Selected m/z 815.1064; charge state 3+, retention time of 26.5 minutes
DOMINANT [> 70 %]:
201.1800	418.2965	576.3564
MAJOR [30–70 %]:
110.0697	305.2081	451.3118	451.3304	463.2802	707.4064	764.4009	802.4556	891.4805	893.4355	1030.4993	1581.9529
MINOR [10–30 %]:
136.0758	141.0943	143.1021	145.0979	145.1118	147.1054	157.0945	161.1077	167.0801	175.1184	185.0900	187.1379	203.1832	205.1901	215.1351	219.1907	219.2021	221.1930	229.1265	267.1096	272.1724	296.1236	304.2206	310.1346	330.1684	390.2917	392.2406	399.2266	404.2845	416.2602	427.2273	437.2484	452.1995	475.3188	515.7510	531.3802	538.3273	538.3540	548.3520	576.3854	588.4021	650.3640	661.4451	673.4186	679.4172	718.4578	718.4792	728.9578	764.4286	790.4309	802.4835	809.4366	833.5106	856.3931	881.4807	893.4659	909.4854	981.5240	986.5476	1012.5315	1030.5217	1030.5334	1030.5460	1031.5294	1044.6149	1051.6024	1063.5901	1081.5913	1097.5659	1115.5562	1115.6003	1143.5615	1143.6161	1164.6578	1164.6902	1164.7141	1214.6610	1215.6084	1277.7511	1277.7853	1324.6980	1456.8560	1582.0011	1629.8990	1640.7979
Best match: (itraq8)-SAIMTTATTLDNSNGPIK(itraq8) [95%]
Molecular formula: C90[13C]14H179N27[15N]2O35S
Observed mass: 2442.297 Da
What each peak is:
305.2081	tag ion
392.2406	b1
451.3118	y1
463.2802	b2
576.3564	b3
661.4451	y3
707.4064	b4
718.4792	y4
790.4309	b5-18
809.4366	parent-17(3+)
891.4805	b6-18
909.4854	b6
1063.5901	b8-18
1081.5913	b8
Probable co-eluting peptide: (itraq8)-IGPTEPSELAIHENAYGLAR, 3+, precursor 814.77. Ions: y1 175.1184, y4 416.2602, y7 764.4009, b5 802.4556, y8 893.4355, y9 1030.4993

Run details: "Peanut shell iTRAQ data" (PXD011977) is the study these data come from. This sample is of Arachis hypogaea origin. Recorded for this sample: run type: fraction series; material: shell; extract: high-pH reversed-phase peptide fraction; itraq channels: mixed treatment conditions. Cleaved with trypsin. Acquisition instrument: TripleTOF 5600.